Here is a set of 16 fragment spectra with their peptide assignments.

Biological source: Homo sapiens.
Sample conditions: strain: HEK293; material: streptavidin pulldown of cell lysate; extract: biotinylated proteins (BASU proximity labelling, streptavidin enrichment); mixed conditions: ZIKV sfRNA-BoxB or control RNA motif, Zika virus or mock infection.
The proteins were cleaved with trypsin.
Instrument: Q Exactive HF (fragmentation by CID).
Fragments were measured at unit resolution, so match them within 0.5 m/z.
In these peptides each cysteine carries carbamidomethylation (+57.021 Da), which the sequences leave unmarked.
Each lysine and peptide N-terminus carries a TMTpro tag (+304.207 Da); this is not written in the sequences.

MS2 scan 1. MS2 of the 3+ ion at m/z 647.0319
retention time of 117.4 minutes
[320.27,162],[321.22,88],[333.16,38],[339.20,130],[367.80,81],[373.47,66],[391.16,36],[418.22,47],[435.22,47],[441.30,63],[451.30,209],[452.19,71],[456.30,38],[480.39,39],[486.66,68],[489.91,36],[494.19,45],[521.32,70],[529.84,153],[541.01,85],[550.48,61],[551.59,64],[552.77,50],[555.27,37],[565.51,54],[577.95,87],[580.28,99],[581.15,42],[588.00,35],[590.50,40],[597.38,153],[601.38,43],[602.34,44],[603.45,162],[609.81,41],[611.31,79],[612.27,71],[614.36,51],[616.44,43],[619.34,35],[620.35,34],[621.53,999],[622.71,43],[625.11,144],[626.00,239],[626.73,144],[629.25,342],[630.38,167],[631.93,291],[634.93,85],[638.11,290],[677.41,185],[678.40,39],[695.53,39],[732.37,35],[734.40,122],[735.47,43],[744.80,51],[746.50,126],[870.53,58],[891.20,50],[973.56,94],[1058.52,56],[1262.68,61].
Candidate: LTTFYGAFGPEK 90%
Fragment annotation: 339.20 = y3^2+; 367.80 = y4^2+; 418.22 = b1; 441.30 = y5^2+; 451.30 = y1; 452.19 = y1 iso1; 529.84 = b7^2+; 577.95 = y8-18^2+; 580.28 = y2; 581.15 = y2 iso1; 602.34 = b3-18; 603.45 = b8^2+; 631.93 = b9^2+; 677.41 = y3; 678.40 = y3 iso1; 734.40 = y4; 735.47 = y4 iso1; 1058.52 = b7; 1262.68 = b9

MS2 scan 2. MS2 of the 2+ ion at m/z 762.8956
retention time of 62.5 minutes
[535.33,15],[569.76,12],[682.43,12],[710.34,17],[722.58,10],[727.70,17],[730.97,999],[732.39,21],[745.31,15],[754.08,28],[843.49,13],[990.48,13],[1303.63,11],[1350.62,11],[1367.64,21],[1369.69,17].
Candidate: TEM[+15.9949]PCQALVR 90%
Fragment annotation: 535.33 = b2; 754.08 = precursor-18^2+

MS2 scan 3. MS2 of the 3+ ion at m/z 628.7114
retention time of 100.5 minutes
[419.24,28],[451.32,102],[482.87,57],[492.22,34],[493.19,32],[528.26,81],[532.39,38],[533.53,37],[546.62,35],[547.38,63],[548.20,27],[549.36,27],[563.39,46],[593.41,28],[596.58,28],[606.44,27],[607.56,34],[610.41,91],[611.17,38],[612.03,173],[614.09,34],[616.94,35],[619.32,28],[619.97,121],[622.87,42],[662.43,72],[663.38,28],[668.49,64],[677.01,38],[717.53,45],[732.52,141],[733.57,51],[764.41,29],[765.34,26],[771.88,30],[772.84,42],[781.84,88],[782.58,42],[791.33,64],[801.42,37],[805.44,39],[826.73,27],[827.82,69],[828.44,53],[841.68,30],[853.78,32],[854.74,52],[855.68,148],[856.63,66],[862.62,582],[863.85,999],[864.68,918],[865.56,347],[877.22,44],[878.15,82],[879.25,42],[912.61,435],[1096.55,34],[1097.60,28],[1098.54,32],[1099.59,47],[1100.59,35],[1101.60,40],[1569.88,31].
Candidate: NLKEELQVFR 90%
Fragment annotation: 419.24 = b1; 532.39 = b2; 547.38 = b4^2+; 549.36 = y4; 612.03 = b5^2+; 662.43 = y5; 663.38 = y5 iso1; 677.01 = y8^2+; 732.52 = b7^2+; 781.84 = b8^2+; 791.33 = y6; 855.68 = b9^2+

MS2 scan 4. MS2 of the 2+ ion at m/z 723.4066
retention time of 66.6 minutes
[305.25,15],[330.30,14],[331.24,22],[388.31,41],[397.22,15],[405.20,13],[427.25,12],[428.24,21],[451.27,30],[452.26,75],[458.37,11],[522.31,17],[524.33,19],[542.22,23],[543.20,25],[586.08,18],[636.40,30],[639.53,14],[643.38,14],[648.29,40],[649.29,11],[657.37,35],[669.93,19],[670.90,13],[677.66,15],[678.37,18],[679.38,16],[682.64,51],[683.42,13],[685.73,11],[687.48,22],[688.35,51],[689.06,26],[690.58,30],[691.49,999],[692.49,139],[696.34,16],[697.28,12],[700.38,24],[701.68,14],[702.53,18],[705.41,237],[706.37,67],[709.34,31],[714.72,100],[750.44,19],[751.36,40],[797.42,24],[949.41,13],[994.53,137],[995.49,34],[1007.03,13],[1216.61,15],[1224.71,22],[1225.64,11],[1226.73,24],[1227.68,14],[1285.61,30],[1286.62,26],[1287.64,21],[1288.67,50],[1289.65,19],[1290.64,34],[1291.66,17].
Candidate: M[+15.9949]PFNNAK 90%
Fragment annotation: 451.27 = y1; 452.26 = b1; 636.40 = y3; 714.72 = precursor-18^2+; 994.53 = y6; 995.49 = b6

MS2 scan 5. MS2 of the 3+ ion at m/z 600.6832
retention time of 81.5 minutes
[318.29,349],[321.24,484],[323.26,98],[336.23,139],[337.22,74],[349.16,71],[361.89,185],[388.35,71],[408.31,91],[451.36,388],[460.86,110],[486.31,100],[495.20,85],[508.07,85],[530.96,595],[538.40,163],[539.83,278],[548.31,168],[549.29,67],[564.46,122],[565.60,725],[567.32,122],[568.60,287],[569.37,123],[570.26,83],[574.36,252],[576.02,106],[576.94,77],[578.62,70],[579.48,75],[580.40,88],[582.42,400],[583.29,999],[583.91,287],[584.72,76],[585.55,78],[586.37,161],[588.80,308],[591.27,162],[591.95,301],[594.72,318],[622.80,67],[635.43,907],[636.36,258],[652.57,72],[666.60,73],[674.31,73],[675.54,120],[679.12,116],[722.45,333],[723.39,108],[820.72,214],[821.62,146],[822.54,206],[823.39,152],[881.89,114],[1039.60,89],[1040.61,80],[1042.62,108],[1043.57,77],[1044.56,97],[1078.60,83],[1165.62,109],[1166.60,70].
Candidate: IQSSLSSASPSK 90%
Fragment annotation: 318.29 = y3^2+; 361.89 = y4^2+; 451.36 = y1; 460.86 = b6^2+; 530.96 = b8-18^2+; 538.40 = y2; 539.83 = b8^2+; 574.36 = b9-18^2+; 583.29 = b9^2+; 594.72 = precursor-18^3+; 622.80 = b10-18^2+; 635.43 = y3; 636.36 = y3 iso1; 666.60 = b11-18^2+; 675.54 = b11^2+; 722.45 = y4; 723.39 = y4 iso1; 1078.60 = b8; 1165.62 = b9; 1166.60 = b9 iso1

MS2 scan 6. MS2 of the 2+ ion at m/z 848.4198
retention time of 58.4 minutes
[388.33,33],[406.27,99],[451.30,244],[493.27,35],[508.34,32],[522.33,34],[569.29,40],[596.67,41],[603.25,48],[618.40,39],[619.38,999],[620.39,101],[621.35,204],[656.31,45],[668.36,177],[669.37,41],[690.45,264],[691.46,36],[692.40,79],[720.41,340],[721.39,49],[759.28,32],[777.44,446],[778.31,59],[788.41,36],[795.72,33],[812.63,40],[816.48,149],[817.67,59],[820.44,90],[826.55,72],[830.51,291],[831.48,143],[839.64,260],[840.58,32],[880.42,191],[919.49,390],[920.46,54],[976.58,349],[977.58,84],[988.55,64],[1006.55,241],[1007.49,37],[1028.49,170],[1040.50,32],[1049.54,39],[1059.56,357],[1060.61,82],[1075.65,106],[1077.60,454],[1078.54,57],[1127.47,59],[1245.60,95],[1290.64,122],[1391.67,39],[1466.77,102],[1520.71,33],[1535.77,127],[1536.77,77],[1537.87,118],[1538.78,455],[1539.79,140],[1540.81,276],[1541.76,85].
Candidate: TYSCPDCGK 90%
Fragment annotation: 406.27 = b1; 451.30 = y1; 508.34 = y2; 569.29 = b2; 656.31 = b3; 668.36 = y3; 669.37 = y3 iso1; 788.41 = a4; 816.48 = b4; 817.67 = b4 iso1; 839.64 = precursor-18^2+; 880.42 = y5; 1028.49 = b6; 1040.50 = y6; 1127.47 = y7; 1245.60 = b8; 1290.64 = y8

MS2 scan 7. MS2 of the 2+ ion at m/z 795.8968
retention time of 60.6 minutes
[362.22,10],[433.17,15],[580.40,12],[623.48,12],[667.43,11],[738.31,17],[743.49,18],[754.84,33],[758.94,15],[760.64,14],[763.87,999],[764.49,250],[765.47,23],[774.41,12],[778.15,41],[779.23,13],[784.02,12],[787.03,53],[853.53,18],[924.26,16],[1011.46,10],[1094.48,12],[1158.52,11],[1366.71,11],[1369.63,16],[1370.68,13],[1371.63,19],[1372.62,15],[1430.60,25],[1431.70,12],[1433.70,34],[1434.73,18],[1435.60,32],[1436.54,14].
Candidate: GAFSSVSM[+15.9949]SGGAGR 90%
Fragment annotation: 787.03 = precursor-18^2+

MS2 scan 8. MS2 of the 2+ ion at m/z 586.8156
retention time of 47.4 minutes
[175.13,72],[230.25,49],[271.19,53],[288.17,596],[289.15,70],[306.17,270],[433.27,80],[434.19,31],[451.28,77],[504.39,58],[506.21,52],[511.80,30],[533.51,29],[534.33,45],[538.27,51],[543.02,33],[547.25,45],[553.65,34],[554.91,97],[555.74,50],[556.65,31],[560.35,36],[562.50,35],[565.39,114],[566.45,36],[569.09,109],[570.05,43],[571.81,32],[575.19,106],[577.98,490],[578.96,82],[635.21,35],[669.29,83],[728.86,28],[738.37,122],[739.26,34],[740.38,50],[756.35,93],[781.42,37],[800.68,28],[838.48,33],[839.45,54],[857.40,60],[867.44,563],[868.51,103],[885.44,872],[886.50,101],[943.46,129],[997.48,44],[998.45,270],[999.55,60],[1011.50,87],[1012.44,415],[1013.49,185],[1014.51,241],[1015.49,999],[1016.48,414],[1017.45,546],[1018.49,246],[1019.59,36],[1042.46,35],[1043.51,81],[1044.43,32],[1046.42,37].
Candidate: SNYSELR 99%
Fragment annotation: 175.13 = y1; 271.19 = y2-17; 288.17 = y2; 504.39 = y4; 506.21 = b2; 577.98 = precursor-18^2+; 669.29 = b3; 738.37 = b4-18; 756.35 = b4; 781.42 = y6; 857.40 = a5; 867.44 = b5-18; 868.51 = b5-18 iso1; 885.44 = b5; 886.50 = b5 iso1; 998.45 = b6; 999.55 = b6 iso1

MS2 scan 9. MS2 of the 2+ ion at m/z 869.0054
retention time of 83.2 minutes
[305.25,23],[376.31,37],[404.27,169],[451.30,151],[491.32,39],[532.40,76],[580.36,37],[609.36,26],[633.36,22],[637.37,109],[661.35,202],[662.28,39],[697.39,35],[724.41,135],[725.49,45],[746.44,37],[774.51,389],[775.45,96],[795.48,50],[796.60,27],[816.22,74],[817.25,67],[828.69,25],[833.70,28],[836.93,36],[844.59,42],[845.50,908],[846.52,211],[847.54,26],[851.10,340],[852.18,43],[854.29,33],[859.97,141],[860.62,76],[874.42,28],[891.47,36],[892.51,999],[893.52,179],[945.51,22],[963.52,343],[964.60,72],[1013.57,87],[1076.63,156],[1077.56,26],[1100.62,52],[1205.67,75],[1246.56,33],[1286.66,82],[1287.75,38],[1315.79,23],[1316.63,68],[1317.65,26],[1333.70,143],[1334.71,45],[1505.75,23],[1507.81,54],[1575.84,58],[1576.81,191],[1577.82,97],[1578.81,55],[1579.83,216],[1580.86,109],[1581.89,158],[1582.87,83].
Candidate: VQELAPASGEK 99%
Fragment annotation: 376.31 = a1; 404.27 = b1; 451.30 = y1; 532.40 = b2; 580.36 = y2; 633.36 = a3; 637.37 = y3; 661.35 = b3; 662.28 = b3 iso1; 724.41 = y4; 725.49 = y4 iso1; 746.44 = a4; 774.51 = b4; 775.45 = b4 iso1; 795.48 = y5; 796.60 = y5 iso1; 845.50 = b5; 846.52 = b5 iso1; 859.97 = precursor-18^2+; 874.42 = y6-18; 892.51 = y6; 893.52 = y6 iso1; 945.51 = y7-18; 963.52 = y7; 964.60 = y7 iso1; 1013.57 = b7; 1076.63 = y8; 1077.56 = y8 iso1; 1100.62 = b8; 1205.67 = y9; 1286.66 = b10; 1287.75 = b10 iso1; 1315.79 = y10-18; 1316.63 = y10-17; 1317.65 = y10-17 iso1; 1333.70 = y10; 1334.71 = y10 iso1

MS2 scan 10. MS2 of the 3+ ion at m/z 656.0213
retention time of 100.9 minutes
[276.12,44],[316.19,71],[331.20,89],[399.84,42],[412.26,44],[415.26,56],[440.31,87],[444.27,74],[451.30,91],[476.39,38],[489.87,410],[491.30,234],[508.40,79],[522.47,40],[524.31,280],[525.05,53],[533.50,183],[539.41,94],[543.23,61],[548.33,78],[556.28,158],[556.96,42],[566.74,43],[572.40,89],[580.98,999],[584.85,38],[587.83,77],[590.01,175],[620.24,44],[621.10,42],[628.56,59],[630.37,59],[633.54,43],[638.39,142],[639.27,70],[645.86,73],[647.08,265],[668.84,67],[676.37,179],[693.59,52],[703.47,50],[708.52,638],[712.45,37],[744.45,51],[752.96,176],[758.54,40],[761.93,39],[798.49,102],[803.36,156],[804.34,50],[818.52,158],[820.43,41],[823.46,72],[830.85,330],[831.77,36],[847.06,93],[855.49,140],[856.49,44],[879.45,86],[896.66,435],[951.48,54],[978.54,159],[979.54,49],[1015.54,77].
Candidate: SQGVFQCGPASVIGVR 90%
Fragment annotation: 331.20 = y3; 399.84 = y8^2+; 444.27 = y4; 508.40 = y10^2+; 543.23 = y5; 556.28 = b7^2+; 572.40 = y11^2+; 584.85 = b8^2+; 630.37 = y6; 645.86 = y12^2+; 668.84 = b10^2+; 676.37 = b4; 712.45 = b11^2+; 752.96 = b12-18^2+; 761.93 = b12^2+; 798.49 = y8; 818.52 = b13^2+; 823.46 = b5; 847.06 = b14^2+; 855.49 = y9; 856.49 = y9 iso1; 896.66 = b15^2+; 951.48 = b6; 1015.54 = y10

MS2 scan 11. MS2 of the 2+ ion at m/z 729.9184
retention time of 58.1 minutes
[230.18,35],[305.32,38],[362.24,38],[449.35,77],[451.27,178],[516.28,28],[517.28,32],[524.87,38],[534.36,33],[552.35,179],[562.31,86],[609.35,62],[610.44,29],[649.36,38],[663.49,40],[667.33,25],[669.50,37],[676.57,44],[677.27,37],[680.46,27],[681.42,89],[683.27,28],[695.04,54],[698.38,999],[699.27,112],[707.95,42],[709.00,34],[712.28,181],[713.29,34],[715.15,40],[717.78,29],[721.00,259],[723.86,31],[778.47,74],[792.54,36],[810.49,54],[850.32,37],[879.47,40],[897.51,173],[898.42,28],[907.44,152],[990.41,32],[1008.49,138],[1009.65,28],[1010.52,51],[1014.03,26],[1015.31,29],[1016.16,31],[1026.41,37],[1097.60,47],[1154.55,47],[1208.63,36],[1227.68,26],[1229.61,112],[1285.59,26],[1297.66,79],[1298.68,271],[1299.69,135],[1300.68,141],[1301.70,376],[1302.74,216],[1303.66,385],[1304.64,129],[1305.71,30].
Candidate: GSISEETK 99%
Fragment annotation: 362.24 = b1; 451.27 = y1; 552.35 = y2; 562.31 = b3; 649.36 = b4; 663.49 = y3-18; 681.42 = y3; 721.00 = precursor-18^2+; 778.47 = b5; 810.49 = y4; 897.51 = y5; 898.42 = y5 iso1; 907.44 = b6; 990.41 = b7-18; 1008.49 = b7; 1009.65 = b7 iso1; 1010.52 = y6; 1097.60 = y7

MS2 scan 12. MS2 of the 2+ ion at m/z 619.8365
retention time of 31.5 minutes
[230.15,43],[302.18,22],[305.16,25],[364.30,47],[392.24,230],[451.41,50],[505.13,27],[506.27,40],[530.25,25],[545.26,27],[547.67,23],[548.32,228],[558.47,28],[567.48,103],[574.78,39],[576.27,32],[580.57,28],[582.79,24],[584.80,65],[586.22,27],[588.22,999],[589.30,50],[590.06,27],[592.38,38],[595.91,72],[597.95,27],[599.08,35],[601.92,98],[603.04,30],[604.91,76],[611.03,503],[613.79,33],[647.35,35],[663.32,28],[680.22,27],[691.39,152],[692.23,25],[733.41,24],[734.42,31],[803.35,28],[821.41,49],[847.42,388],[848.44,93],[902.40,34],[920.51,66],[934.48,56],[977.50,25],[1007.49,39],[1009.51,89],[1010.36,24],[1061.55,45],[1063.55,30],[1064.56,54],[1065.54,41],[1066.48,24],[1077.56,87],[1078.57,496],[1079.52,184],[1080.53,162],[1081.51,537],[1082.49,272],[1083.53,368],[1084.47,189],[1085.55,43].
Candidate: SPSASSVGSR 99%
Fragment annotation: 302.18 = y3-17; 364.30 = a1; 392.24 = b1; 505.13 = y5; 548.32 = a3; 558.47 = b3-18; 576.27 = b3; 592.38 = y6; 611.03 = precursor-18^2+; 647.35 = b4; 663.32 = y7; 733.41 = y8-17; 734.42 = b5; 803.35 = b6-18; 821.41 = b6; 847.42 = y9; 848.44 = y9 iso1; 902.40 = b7-18; 920.51 = b7; 977.50 = b8; 1064.56 = b9; 1065.54 = b9 iso1

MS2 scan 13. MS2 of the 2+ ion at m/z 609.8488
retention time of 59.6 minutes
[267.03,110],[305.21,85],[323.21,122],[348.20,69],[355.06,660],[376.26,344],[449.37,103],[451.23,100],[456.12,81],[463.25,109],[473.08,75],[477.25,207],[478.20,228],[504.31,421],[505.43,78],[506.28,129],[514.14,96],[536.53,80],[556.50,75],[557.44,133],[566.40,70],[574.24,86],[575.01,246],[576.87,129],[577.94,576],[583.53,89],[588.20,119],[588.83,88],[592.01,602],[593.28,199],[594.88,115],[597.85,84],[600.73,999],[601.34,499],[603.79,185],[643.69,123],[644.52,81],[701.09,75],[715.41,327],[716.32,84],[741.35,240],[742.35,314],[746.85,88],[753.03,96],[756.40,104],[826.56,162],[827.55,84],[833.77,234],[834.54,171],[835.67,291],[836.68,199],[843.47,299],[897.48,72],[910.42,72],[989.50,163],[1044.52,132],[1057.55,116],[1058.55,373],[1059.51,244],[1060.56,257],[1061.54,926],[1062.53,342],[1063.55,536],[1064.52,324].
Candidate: AQPPQAFR 99%
Fragment annotation: 305.21 = y2-17; 348.20 = a1; 376.26 = b1; 504.31 = b2; 505.43 = b2 iso1; 600.73 = precursor-18^2+; 715.41 = y6; 716.32 = y6 iso1; 826.56 = b5; 827.55 = b5 iso1; 843.47 = y7; 897.48 = b6; 1044.52 = b7

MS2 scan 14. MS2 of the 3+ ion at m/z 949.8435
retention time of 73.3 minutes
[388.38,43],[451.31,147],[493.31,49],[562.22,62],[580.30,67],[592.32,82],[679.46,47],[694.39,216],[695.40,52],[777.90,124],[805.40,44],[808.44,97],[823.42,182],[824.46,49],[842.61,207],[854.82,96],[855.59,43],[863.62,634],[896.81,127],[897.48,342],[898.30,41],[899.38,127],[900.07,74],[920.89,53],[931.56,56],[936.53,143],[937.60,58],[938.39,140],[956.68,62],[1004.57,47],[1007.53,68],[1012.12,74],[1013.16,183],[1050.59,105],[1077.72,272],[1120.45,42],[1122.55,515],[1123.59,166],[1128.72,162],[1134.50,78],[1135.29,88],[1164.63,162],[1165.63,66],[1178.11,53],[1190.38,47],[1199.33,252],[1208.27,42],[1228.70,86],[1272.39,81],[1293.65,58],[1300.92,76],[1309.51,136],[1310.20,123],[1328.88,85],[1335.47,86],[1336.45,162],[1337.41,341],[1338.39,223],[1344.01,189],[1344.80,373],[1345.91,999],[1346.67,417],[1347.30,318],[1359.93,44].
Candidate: STVSEQADKENNLENEK 99%
Fragment annotation: 451.31 = y1; 493.31 = b2; 580.30 = y2; 592.32 = b3; 679.46 = b4; 694.39 = y3; 695.40 = y3 iso1; 777.90 = b9^2+; 805.40 = y4-18; 808.44 = b5; 823.42 = y4; 824.46 = y4 iso1; 842.61 = b10^2+; 863.62 = y9^2+; 899.38 = b11^2+; 920.89 = y10^2+; 936.53 = y5 or b6; 1007.53 = b7; 1013.16 = b13^2+; 1050.59 = y6; 1077.72 = b14^2+; 1122.55 = b8; 1123.59 = b8 iso1; 1128.72 = y14^2+; 1134.50 = b15^2+; 1164.63 = y7; 1165.63 = y7 iso1; 1178.11 = y15^2+; 1199.33 = b16^2+; 1228.70 = y16^2+; 1293.65 = y8

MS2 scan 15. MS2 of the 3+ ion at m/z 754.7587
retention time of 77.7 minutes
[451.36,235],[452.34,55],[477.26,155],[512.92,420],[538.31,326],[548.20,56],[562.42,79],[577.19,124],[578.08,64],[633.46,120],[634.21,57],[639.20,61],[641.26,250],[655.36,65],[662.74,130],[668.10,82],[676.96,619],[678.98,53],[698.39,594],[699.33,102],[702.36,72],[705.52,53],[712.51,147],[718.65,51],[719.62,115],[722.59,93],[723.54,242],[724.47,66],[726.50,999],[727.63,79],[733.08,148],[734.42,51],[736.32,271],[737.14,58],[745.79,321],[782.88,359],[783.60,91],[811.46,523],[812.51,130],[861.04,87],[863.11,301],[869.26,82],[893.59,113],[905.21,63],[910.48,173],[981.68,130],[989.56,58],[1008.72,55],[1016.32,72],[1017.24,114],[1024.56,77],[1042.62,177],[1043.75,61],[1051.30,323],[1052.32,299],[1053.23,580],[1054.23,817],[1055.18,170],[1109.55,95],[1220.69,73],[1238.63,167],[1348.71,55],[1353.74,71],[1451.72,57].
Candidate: GDKDEQAVLCSK 99%
Fragment annotation: 451.36 = y1; 452.34 = y1 iso1; 477.26 = b2; 512.92 = b4^2+; 538.31 = y2; 577.19 = b5^2+; 641.26 = b6^2+; 676.96 = b7^2+; 698.39 = y3; 699.33 = y3 iso1; 726.50 = b8^2+; 782.88 = b9^2+; 811.46 = y4; 812.51 = y4 iso1; 863.11 = b10^2+; 893.59 = y10^2+ or y5-17; 910.48 = y5; 981.68 = y6; 1024.56 = b4; 1109.55 = y7; 1220.69 = y8-18; 1238.63 = y8; 1353.74 = y9; 1451.72 = b8

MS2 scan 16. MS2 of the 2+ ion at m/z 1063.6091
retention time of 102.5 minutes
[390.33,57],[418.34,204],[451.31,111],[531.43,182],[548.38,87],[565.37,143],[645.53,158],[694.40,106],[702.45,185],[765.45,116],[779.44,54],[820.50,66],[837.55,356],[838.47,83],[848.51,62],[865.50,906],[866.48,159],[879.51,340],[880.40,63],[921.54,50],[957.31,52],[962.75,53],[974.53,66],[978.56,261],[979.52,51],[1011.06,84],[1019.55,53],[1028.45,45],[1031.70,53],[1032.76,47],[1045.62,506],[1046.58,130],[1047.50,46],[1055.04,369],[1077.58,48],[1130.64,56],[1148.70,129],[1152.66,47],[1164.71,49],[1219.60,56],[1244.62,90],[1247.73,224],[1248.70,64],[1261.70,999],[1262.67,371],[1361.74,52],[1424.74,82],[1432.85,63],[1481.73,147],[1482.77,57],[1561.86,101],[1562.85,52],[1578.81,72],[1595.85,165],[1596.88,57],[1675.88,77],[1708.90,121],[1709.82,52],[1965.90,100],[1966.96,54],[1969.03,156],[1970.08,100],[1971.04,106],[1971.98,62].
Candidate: LINGYPSVVNAENK 99%
Fragment annotation: 390.33 = a1; 418.34 = b1; 451.31 = y1; 531.43 = b2; 548.38 = y2-17; 565.37 = y2; 645.53 = b3; 694.40 = y3; 702.45 = b4; 765.45 = y4; 837.55 = a5; 848.51 = b5-17; 865.50 = b5; 866.48 = b5 iso1; 879.51 = y5; 880.40 = y5 iso1; 962.75 = b6; 978.56 = y6; 979.52 = y6 iso1; 1031.70 = b7-18; 1055.04 = precursor-18^2+; 1077.58 = y7; 1130.64 = b8-18; 1148.70 = b8; 1164.71 = y8; 1244.62 = y9-17; 1247.73 = b9; 1248.70 = b9 iso1; 1261.70 = y9; 1262.67 = y9 iso1; 1361.74 = b10; 1424.74 = y10; 1432.85 = b11; 1481.73 = y11; 1482.77 = y11 iso1; 1561.86 = b12; 1562.85 = b12 iso1; 1578.81 = y12-17; 1595.85 = y12; 1596.88 = y12 iso1; 1675.88 = b13; 1708.90 = y13; 1709.82 = y13 iso1